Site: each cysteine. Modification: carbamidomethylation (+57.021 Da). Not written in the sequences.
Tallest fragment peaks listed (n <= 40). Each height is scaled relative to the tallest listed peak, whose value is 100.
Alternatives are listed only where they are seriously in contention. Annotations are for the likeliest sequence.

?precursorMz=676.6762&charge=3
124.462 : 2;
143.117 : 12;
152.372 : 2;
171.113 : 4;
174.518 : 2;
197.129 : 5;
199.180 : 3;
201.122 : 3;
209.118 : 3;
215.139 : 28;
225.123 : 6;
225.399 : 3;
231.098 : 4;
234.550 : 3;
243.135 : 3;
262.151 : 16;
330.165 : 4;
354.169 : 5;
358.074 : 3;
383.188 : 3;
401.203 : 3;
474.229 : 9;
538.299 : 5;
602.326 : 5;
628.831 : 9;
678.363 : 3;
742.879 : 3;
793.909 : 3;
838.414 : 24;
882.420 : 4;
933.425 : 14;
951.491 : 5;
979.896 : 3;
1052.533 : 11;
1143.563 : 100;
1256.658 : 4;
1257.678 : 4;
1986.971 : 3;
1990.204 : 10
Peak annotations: y2 +SR (262.151) | y4 +PD (474.229) | y5 +K (602.326) | y8 +SED (933.425) | y10 +PI (1143.563) | y11 +L (1256.658) | y11^2 (628.831) | y12^2 +V (678.363) | y13^2 +E (742.879) | b2 +EL (243.135) | b2-18 (225.123) | b3-18 (354.169) | a2 (215.139) | int. IS (201.122) | int. TE (231.098) | int. TEV (330.165) | int. ATEV (401.203)
Likeliest peptide: ELEATEVLPISEDKPDSR, probability 0.99
Modifications: none; Monoisotopic mass: 2027.0059 Da; Explained intensity: 65%; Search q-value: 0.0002; Observed mass: 2027.007 Da

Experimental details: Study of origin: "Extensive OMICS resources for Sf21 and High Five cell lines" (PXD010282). The study's record names Spodoptera frugiperda and Trichoplusia ni. Experimental condition: strain: High Five; material: cells; extract: tryptic peptides, high pH reversed-phase prefractionated; method: MaxQuant Andromeda peak list, HCD FTMS. Digested with trypsin. Note that fragments of known charge are reported as if singly charged.